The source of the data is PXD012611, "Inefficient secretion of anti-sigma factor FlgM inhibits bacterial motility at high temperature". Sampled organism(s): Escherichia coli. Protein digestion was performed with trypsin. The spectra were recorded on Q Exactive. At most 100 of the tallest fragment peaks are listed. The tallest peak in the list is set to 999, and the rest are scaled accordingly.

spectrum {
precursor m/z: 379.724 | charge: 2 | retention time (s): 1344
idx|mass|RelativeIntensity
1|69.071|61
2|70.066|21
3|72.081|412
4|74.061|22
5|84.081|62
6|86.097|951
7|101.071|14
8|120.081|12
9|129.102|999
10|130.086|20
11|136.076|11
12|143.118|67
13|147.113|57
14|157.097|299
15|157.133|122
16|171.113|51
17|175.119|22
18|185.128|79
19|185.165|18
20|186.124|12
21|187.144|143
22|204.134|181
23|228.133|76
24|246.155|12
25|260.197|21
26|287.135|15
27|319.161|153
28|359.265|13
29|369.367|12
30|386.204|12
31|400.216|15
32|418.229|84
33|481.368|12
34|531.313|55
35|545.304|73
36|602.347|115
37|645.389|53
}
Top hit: GVALVDGK
Est. probability: 99%
Mods: none; Bond coverage: 6 of 7; Protein's organism: Escherichia coli; Residues whose order the peaks leave open: G1-V2
Fragment annotation:
a2 129.102
imm(L/I) 86.097
imm(V) 72.081
b2 157.097
y2 204.134
y3 319.161
AL-CO internal 157.133
y6 602.347
y4 418.229
AL internal 185.128
b3 228.133
VA-CO internal 143.118
imm(K-NH3) 84.081
y1 147.113
y5 531.313
VA internal 171.113
y1-NH3 130.086
y4-H2O 400.216
y2-H2O 186.124